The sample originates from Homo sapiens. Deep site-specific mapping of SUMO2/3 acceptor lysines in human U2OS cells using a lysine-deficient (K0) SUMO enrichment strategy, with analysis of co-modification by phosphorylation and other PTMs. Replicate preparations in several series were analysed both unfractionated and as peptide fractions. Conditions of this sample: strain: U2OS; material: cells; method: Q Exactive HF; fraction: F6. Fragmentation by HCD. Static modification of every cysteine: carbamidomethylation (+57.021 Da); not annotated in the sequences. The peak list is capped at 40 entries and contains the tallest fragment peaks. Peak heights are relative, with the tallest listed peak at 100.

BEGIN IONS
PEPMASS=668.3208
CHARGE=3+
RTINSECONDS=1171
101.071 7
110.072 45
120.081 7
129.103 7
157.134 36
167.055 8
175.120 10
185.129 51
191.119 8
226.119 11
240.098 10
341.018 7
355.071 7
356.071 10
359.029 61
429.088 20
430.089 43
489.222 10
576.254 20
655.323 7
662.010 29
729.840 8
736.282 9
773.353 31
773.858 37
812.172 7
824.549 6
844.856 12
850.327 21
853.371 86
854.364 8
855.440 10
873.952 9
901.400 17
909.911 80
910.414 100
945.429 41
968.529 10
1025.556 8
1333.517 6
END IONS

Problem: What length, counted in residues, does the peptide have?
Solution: 18 residues long.

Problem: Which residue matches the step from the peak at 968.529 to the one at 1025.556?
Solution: The difference is 57.027, which corresponds to glycine (G), residue mass 57.021.

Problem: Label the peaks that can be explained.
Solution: [(175.120, "y1 +R"), (489.222, "y4 +GPC"), (576.254, "y5 +S"), (736.282, "y6 +C"), (850.327, "y7 +N"), (729.840, "y13^2"), (773.353, "y14^2 +S"), (853.371, "y15^2 +C"), (909.911, "y16^2 +L"), (945.429, "y17^2 +A"), (185.129, "b2 +LA"), (968.529, "b9"), (1025.556, "b10 +G"), (844.856, "y15-17^2"), (901.400, "y16-17^2"), (157.134, "a2"), (101.071, "immonium Q"), (773.858, "y14^2 M+1"), (910.414, "y16^2 M+1")]

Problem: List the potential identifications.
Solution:
1. LALCSRPAVGQNCSGPCR (very strong)

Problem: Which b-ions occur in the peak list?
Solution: b2, b9 and b10.